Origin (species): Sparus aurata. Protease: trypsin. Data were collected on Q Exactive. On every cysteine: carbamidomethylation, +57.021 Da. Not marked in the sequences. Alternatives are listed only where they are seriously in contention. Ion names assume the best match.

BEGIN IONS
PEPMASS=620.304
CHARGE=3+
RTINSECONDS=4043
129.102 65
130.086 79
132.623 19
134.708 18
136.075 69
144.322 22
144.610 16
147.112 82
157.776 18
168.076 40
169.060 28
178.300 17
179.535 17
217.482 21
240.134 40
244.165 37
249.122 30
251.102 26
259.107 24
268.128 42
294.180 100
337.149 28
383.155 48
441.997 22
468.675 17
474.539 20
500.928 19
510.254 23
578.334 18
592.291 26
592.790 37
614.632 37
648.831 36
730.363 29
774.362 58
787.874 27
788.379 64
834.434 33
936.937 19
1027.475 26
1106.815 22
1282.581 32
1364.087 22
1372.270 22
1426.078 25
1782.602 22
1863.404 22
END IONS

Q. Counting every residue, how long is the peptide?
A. Residue count: 15.

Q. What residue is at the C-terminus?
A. That is lysine (K).

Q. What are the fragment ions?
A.
y(1) +K: 147.112
y(2) +F: 294.180
y(4) +SE: 510.254
y(8): 1027.475
y(9)++ +R: 592.291
y(10)++ +I: 648.831
y(11)++ +Y: 730.363
y(12)++ +D: 787.874
y(1)-H2O: 129.102
y(1)-NH3: 130.086
b(2)-H2O: 168.076
b(2)-NH3: 169.060
b(3)-NH3: 268.128
b(4)-NH3: 383.155
b(13)-H2O++: 774.362
precursor-NH3+++: 614.632
immonium Y: 136.075
y(9)++ 13C: 592.790

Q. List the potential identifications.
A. QGVDYIRPYQESEFK (prob. 0.99)

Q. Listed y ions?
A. y1, y2, y4, y8, y9, y10, y11 and y12.

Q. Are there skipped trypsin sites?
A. Zero missed sites.

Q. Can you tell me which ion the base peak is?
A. Identity of m/z 294.180: y(2) - the last 2 residues (FK), charge 1+.

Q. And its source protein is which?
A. Proteasome subunit beta (LOC115579010, A0A671XE49), residues 222 to 236.